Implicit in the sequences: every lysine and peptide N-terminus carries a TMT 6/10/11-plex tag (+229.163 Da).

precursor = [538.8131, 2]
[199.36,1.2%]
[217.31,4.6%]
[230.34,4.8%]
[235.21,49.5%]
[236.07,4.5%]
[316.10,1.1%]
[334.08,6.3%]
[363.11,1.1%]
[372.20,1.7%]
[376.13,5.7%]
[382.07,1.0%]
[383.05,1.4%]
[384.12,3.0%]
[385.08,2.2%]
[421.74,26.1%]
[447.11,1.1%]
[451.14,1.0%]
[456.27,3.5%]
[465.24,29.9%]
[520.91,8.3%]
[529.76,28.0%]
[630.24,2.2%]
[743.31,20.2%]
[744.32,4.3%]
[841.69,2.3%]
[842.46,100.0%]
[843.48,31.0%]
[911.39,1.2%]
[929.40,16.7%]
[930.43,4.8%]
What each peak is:
- y_2, 235.21
- y_3, 334.08
- precursor-H2O++, 529.76
- b_3, 630.24
- b_4, 743.31
- b_4 13C, 744.32
- b_5, 842.46
- b_5 13C, 843.48
- b_6, 929.40
- b_6 13C, 930.43
Best match: LWTLVSE (high)
Formula: C48[13C]4H82N9[15N]O14
Matched intensity: 71%
Bond coverage: 4 of 6
Precursor neutral mass: 1075.612 Da
Cleavage: one end was not made by the enzyme

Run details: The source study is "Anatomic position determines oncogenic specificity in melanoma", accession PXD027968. This sample is of Homo sapiens origin. The sample: strain: WM3918; material: melanoma cells; genotype: CRKL overexpression; extract: anti-V5 immunoprecipitation; multiplexed groups: V5-tagged CRKL bait (6 replicates) and untagged CRKL control (5 replicates). The protease here was trypsin. Mass spectrometer Orbitrap Fusion Lumos, fragmentation CID. Expect fragment mass errors of up to 0.5 m/z.